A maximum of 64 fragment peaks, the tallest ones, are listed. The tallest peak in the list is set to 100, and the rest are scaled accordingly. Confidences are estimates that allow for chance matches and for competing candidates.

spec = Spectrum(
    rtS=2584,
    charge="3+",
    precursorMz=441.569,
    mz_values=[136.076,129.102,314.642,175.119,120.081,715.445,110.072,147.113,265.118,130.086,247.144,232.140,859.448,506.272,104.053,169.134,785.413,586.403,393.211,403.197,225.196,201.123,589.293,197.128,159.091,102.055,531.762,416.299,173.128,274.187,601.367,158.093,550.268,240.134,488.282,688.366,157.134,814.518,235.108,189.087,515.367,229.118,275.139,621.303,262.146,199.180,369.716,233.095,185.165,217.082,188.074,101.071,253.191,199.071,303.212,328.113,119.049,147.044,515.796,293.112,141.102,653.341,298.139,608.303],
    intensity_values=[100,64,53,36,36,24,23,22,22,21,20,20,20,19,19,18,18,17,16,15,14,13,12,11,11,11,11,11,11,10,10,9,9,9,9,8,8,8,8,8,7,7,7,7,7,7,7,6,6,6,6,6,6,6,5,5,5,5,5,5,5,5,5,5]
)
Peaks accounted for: 175.119 [y1 +R], 303.212 [y2 +K], 416.299 [y3 +L], 515.367 [y4 +V], 586.403 [y5 +A], 715.445 [y6 +E], 814.518 [y7 +V], 515.796 [y9^2 +DT], 293.112 [b2 +YE], 158.093 [y1-17], 265.118 [a2], 102.055 [imm E], 136.076 [imm Y]
Likeliest peptide: YEDTVEAVLKR [99%]
Modifications: none; Molecular formula: C58H95N15O20; From protein: Dipeptidyl-peptidase (MXAN_0870, Q1DDZ2); Organism: Myxococcus xanthus; Order not fixed by the main ion series: Y1-E2, D3-T4

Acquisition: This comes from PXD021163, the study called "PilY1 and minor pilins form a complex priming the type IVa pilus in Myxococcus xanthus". Species of origin: Myxococcus xanthus DK 1622. Sample details: strain: DK1622 derivative. enzyme=trypsin. Data acquired on Q Exactive.